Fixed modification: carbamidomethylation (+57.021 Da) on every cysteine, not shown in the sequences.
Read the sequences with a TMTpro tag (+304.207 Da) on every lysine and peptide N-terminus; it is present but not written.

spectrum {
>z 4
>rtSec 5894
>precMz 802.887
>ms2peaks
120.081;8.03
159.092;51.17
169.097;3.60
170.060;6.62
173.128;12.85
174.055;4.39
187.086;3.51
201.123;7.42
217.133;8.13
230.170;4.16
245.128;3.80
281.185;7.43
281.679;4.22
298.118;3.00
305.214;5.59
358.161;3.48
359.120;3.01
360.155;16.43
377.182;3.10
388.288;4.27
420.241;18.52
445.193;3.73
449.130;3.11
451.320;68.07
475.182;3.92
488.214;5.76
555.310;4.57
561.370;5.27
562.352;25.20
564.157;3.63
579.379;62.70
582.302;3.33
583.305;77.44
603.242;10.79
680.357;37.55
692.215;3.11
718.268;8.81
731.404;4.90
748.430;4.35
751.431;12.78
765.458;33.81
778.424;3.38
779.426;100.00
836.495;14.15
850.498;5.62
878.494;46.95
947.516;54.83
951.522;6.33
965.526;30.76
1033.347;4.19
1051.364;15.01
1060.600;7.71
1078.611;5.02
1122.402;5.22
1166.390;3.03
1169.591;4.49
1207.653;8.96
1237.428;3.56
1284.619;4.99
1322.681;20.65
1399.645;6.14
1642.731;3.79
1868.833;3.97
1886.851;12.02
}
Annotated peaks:
- y1 +K, 451.32
- y2 +Q, 579.38
- y3 +W, 765.46
- y4 +A, 836.50
- y5 +D, 951.52
- y6 +W(diox), 1169.59
- y7 +D, 1284.62
- y8 +D, 1399.65
- y10 +DQ, 1642.73
- y12 +PF, 1886.85
- b1 +D, 420.24
- b2 +Y, 583.31
- b3 +P, 680.36
- b4 +V, 779.43
- b5 +V, 878.49
- b6 +S, 965.53
- b7 +I, 1078.61
- b8 +E, 1207.65
- b9 +D, 1322.68
- y2-H2O, 561.37
- y2-NH3, 562.35
- y2-NH3^2, 281.68
- y3-NH3, 748.43
- y12-H2O, 1868.83
- b6-H2O, 947.52
- b7-H2O, 1060.60
- a2, 555.31
- a4, 751.43
- a5, 850.50
- int(SI-CO), 173.13
- int(SI), 201.12
- int(PF-CO), 217.13
- int(PF), 245.13
- int(IED), 358.16
- int(DQD), 359.12
- int(DPF), 360.16
- int(SIED), 445.19
- int(DDW(diox)), 449.13
- int(DPFD), 475.18
- int(PFDQ), 488.21
- int(DDW(diox)D), 564.16
- int(PFDQD), 603.24
- int(PFDQDD), 718.27
- F immonium, 120.08
- W immonium, 159.09
- whole tag, 305.21
Interpretation: DYPVVSIEDPFDQDDW(diox)DAWQK
Estimated confidence: 90%
Modifications: dioxidation on W16; Molecular formula: C133[13C]14H208N28[15N]4O48; Monoisotopic mass: 3207.5170 Da; Explained intensity: 91%; Backbone bonds with an ion: 18 of 20; Residues whose order the peaks leave open: P10-F11, D12-Q13

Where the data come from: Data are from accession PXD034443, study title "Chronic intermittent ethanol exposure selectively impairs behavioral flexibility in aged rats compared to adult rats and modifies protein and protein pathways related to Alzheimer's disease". Species of origin: Rattus norvegicus. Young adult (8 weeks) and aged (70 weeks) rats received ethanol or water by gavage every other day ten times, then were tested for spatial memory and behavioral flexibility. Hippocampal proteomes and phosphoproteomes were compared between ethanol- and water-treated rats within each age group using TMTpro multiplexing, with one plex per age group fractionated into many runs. The digestion used trypsin. What were the spectra measured on? Q Exactive HF.